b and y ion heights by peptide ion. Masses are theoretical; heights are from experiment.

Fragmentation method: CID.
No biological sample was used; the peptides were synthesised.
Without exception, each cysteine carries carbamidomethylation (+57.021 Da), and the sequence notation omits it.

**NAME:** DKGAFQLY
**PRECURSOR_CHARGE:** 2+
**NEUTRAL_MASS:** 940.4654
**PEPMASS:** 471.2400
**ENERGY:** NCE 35
- [182.081,50] y(1)
- [244.129,5] b(2)
- [295.165,31] y(2)
- [324.161,3] b(6)^2
- [372.188,34] b(4)
- [380.703,25] b(7)^2
- [413.727,2] y(7)^2
- [423.224,15] y(3)
- [519.256,18] b(5)
- [570.292,31] y(4)
- [647.315,39] b(6)
- [698.351,11] y(6)
- [760.399,100] b(7)

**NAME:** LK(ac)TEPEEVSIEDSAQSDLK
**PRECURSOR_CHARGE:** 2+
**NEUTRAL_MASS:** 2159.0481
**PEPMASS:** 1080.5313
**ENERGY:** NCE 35
- [375.224,2] y(3)
- [385.245,8] b(3)
- [462.256,7] y(4)
- [496.730,11] y(9)^2
- [514.287,16] b(4)
- [590.314,5] y(5)
- [661.352,7] y(6)
- [740.383,3] b(6)
- [748.384,22] y(7)
- [750.359,2] b(13)^2
- [823.891,24] y(15)^2
- [849.907,2] b(15)^2
- [863.411,23] y(8)
- [869.425,9] b(7)
- [888.413,2] y(16)^2
- [938.937,4] y(17)^2
- [950.937,12] b(17)^2
- [968.494,26] b(8)
- [992.453,54] y(9)
- [1023.989,3] y(18)^2
- [1055.526,6] b(9)
- [1105.537,18] y(10)
- [1168.610,10] b(10)
- [1192.569,100] y(11)
- [1291.638,29] y(12)
- [1297.652,5] b(11)
- [1412.679,9] b(12)
- [1420.680,12] y(13)
- [1499.711,2] b(13)
- [1549.723,3] y(14)
- [1570.748,2] b(14)
- [1646.776,95] y(15)
- [1698.807,4] b(15)
- [1775.818,10] y(16)
- [1785.839,1] b(16)
- [1876.866,20] y(17)
- [1900.866,5] b(17)

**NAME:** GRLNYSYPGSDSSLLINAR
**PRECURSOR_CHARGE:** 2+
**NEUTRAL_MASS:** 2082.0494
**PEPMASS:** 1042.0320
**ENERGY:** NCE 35
- [360.199,2] y(3)
- [441.257,2] b(4)
- [473.283,3] y(4)
- [586.367,2] y(5)
- [604.320,2] b(5)
- [615.328,2] y(12)^2
- [691.352,4] b(6)
- [692.810,2] b(13)^2
- [699.451,3] y(6)
- [740.376,2] y(14)^2
- [749.352,2] b(14)^2
- [786.483,4] y(7)
- [854.416,16] b(7)
- [873.515,100] y(8)
- [935.471,1] y(17)^2
- [951.468,2] b(8)
- [954.976,1] b(18)^2
- [988.542,7] y(9)
- [1008.490,2] b(9)
- [1075.574,2] y(10)
- [1095.522,2] b(10)
- [1132.596,4] y(11)
- [1210.549,83] b(11)
- [1229.648,50] y(12)
- [1297.581,2] b(12)
- [1384.613,2] b(13)
- [1392.712,8] y(13)
- [1479.744,9] y(14)
- [1497.697,4] b(14)
- [1610.781,6] b(15)
- [1642.807,3] y(15)
- [1723.865,3] b(16)
- [1756.850,1] y(16)
- [1869.934,2] y(17)
- [1908.945,3] b(18)

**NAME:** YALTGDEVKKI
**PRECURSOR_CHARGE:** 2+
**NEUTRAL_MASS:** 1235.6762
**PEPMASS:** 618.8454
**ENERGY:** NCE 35
- [235.108,24] b(2)
- [260.197,13] y(2)
- [348.192,6] b(3)
- [388.292,9] y(3)
- [394.729,2] y(7)^2
- [445.253,10] y(8)^2
- [449.239,5] b(4)
- [487.360,16] y(4)
- [489.251,2] b(9)^2
- [501.795,66] y(9)^2
- [506.261,5] b(5)
- [537.314,24] y(10)^2
- [553.298,100] b(10)^2
- [731.430,9] y(6)
- [750.330,6] b(7)
- [788.451,37] y(7)
- [849.399,13] b(8)
- [889.499,54] y(8)
- [977.494,13] b(9)
- [1002.583,27] y(9)
- [1073.620,2] y(10)
- [1105.589,19] b(10)

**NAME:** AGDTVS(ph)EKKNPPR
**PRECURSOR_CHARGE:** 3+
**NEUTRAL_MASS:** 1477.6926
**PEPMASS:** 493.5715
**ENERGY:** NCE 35
- [175.119,13] y(1)
- [242.137,10] y(4)^2
- [244.093,34] b(3)
- [272.172,13] y(2)
- [345.140,13] b(4)
- [369.224,45] y(3)
- [370.232,73] y(6)^2
- [434.676,29] b(8)^2
- [444.209,68] b(5)
- [483.267,48] y(4)
- [518.253,64] y(8)^2
- [555.745,15] b(10)^2
- [567.787,19] y(9)^2
- [604.271,19] b(11)^2
- [611.362,13] y(5)
- [618.311,81] y(10)^2
- [675.824,100] y(11)^2
- [704.335,32] y(12)^2
- [740.250,3] b(7)
- [868.500,6] y(7)
- [996.440,5] b(9)
- [1110.483,2] b(10)

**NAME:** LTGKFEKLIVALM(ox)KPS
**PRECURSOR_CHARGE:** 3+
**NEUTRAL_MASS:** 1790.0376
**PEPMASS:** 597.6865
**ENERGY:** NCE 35
- [203.103,59] y(2)
- [215.139,8] b(2)
- [296.162,3] y(5)^2
- [331.198,14] y(3)
- [381.215,11] y(7)^2
- [400.255,6] b(4)
- [402.734,6] b(7)^2
- [437.757,3] y(8)^2
- [459.276,25] b(8)^2
- [478.233,27] y(4)
- [494.299,3] y(9)^2
- [515.818,39] b(9)^2
- [547.324,8] b(5)
- [558.346,5] y(10)^2
- [565.353,23] b(10)^2
- [591.317,5] y(5)
- [600.871,3] b(11)^2
- [622.868,2] y(11)^2
- [657.413,27] b(12)^2
- [662.354,100] y(6)
- [676.366,22] b(6)
- [696.402,19] y(12)^2
- [730.931,11] b(13)^2
- [760.449,6] y(13)^2
- [761.423,100] y(7)
- [788.960,45] y(14)^2
- [794.978,58] b(14)^2
- [804.461,23] b(7)
- [839.484,12] y(15)^2
- [843.505,9] b(15)^2
- [874.507,17] y(8)
- [917.545,25] b(8)
- [987.591,8] y(9)
- [1030.630,11] b(9)
- [1129.698,5] b(10)
- [1200.735,3] b(11)

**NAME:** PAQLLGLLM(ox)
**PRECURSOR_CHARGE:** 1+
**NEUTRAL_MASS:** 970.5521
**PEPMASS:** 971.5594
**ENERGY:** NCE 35
- [279.137,2] y(2)
- [297.156,5] b(3)
- [392.221,2] y(3)
- [410.240,8] b(4)
- [449.243,2] y(4)
- [523.324,14] b(5)
- [562.327,2] y(5)
- [580.345,18] b(6)
- [675.411,13] y(6)
- [693.429,86] b(7)
- [803.470,5] y(7)
- [806.513,100] b(8)

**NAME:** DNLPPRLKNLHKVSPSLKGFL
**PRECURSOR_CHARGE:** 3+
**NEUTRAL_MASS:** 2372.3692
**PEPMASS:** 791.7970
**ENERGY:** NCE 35
- [230.077,6] b(2)
- [279.170,2] y(2)
- [343.161,6] b(3)
- [440.214,6] b(4)
- [464.287,10] y(4)
- [524.799,2] b(9)^2
- [538.329,6] y(10)^2
- [577.371,4] y(5)
- [581.341,4] b(10)^2
- [606.859,6] y(11)^2
- [649.870,35] b(11)^2
- [663.401,8] y(12)^2
- [664.403,6] y(6)
- [693.368,31] b(6)
- [713.917,100] b(12)^2
- [720.422,8] y(13)^2
- [761.456,22] y(7)
- [763.452,35] b(13)^2
- [784.470,6] y(14)^2
- [806.968,27] b(14)^2
- [841.012,4] y(15)^2
- [848.488,45] y(8)
- [855.494,6] b(15)^2
- [899.010,12] b(16)^2
- [934.547,12] b(8)
- [947.556,41] y(9)
- [955.552,90] b(17)^2
- [967.589,22] y(17)^2
- [1016.115,26] y(18)^2
- [1019.600,37] b(18)^2
- [1048.110,6] b(19)^2
- [1048.590,10] b(9)
- [1072.657,10] y(19)^2
- [1075.651,18] y(10)
- [1121.645,6] b(20)^2
- [1161.674,16] b(10)
- [1212.710,4] y(11)
- [1298.733,6] b(11)

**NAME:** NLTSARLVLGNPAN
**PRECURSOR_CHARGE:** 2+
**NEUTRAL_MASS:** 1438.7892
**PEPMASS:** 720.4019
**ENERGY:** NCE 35
- [228.134,2] b(2)
- [301.151,38] y(3)
- [415.194,5] y(4)
- [428.256,1] b(8)^2
- [472.215,36] y(5)
- [477.280,1] y(9)^2
- [556.315,3] y(11)^2
- [570.330,6] b(11)^2
- [585.299,40] y(6)
- [606.838,6] y(12)^2
- [618.857,18] b(12)^2
- [643.352,5] b(6)
- [654.375,73] b(13)^2
- [663.380,50] y(13)^2
- [684.367,9] y(7)
- [756.436,6] b(7)
- [797.452,2] y(8)
- [855.505,39] b(8)
- [953.553,3] y(9)
- [968.589,100] b(9)
- [1024.590,3] y(10)
- [1025.610,11] b(10)
- [1111.622,4] y(11)
- [1139.653,75] b(11)
- [1212.670,3] y(12)
- [1307.743,3] b(13)

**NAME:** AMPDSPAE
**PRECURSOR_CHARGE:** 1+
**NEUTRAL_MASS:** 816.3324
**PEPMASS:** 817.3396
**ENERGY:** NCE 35
- [300.138,4] b(3)
- [316.150,12] y(3)
- [403.182,5] y(4)
- [502.197,6] b(5)
- [599.249,1] b(6)
- [615.262,100] y(6)
- [670.286,7] b(7)